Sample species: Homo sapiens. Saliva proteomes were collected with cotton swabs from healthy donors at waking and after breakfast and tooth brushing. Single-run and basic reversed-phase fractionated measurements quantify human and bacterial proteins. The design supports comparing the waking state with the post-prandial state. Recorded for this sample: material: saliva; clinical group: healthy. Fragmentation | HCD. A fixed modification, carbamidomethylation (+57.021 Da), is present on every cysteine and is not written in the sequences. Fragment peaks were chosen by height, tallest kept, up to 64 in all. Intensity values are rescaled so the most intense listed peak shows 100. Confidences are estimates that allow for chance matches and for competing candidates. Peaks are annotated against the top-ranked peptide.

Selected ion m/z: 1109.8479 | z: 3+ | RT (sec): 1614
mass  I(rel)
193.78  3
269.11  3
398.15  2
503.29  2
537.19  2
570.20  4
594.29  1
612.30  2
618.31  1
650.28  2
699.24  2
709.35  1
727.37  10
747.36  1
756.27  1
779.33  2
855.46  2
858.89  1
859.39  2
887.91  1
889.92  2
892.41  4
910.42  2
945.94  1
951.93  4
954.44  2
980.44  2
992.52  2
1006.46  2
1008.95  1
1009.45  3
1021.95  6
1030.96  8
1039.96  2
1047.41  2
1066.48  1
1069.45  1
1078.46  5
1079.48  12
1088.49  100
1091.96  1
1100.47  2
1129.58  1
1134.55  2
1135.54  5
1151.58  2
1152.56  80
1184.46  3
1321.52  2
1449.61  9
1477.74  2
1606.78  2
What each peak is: 727.37 (y(8)) | 855.46 (y(9) +K) | 992.52 (y(10) +H) | 1129.58 (y(11) +H) | 1477.74 (y(15)) | 889.92 (y(18)^2+ +GDE) | 1088.49 (y(21)^2+ +MHE) | 612.30 (y(7)-H2O) | 709.35 (y(8)-H2O) | 1079.48 (y(21)-H2O^2+) | 269.11 (int(MH)) | 398.15 (int(MHE))
Suggested sequence: [+43.0058]-RLTWASHEKMHEGDEGPGHHHKPGLGEGTP
Reliability: 0.90
Other possibilities: none close
Molecular formula: C142H211N47O45S; Calculated monoisotopic mass: 3326.5388 Da; Mass error: -5.1 ppm; Matched intensity: 43%; Protein match: Protein S100-A9 (S100A9, P06702); Position in protein: 85-114; Neutral mass: 3326.522 Da; Residues whose order the peaks leave open: R1-K9, M10-E12, G13-E15, G16-H19, P23-P30